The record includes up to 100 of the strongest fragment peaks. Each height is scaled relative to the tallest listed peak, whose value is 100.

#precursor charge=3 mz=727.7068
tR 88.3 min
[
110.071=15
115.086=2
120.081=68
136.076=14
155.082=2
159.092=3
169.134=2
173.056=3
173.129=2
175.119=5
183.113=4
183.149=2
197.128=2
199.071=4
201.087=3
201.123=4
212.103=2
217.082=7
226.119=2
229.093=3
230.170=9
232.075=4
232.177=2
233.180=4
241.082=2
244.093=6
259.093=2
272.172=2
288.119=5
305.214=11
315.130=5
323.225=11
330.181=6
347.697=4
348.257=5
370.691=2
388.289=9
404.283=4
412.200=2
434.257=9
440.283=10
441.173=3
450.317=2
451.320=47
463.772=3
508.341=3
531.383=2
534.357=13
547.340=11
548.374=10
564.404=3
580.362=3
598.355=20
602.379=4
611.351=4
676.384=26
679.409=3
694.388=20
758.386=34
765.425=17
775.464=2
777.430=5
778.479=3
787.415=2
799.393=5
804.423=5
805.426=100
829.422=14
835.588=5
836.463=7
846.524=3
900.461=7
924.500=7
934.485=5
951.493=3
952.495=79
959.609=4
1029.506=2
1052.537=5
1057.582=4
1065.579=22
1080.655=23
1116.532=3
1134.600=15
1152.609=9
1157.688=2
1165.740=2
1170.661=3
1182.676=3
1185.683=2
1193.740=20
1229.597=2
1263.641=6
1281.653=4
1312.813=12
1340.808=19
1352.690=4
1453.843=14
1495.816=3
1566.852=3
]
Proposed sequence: (+304.21)-EIEEFLSEAAC(+57.02)M(+15.99)K(+304.21) (99%)
PTMs: a TMTpro tag on the N-terminus, carbamidomethylation on C11, oxidation on M12 and a TMTpro tag on K13; Formula: C82[13C]14H155N17[15N]4O31S2; Explained intensity: 65%; Cleavages seen: 12 of 12; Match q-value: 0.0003; Protein match: Tyrosine-protein kinase Mer (Mertk, P57097)
Labelled peaks:
y1+ 451.320
y2+ 598.355
y3+ 758.386
y4+ 829.422
y5+ 900.461
y6+ 1029.506
y7+ 1116.532
b1+ 434.257
b2+ 547.340
b3+ 676.384
b4+ 805.426
b5+ 952.495
b6+ 1065.579
b7+ 1152.609
b8+ 1281.653
b9+ 1352.690
y2-CH4SO+ 534.357
y3-CH4SO+ 694.388
y4-CH4SO+ 765.425
y5-CH4SO+ 836.463
y7-CH4SO+ 1052.537
b4-H2O+ 787.415
b5-H2O+ 934.485
b7-H2O+ 1134.600
b8-H2O+ 1263.641
a4+ 777.430
a5+ 924.500
int LS-CO 173.129
int LS-H2O 183.113
int SE-H2O 199.071
int EA 201.087
int LS 201.123
int SE 217.082
int AC(+57.02) 232.075
int EE-H2O 241.082
int EE 259.093
int SEA 288.119
immonium F 120.081
whole tag 305.214

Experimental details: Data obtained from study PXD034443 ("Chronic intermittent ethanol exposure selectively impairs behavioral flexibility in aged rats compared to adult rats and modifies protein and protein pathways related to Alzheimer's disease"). Sample species: Rattus norvegicus. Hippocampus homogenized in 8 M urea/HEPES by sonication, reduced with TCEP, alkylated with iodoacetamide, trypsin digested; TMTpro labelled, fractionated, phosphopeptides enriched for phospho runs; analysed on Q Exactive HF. Recorded for this sample: material: hippocampus; time: young adult (8 weeks old at start); tmt mix: ethanol gavage and water gavage rats; fraction: 20. Enzyme: trypsin. For these measurements the instrument was Q Exactive HF.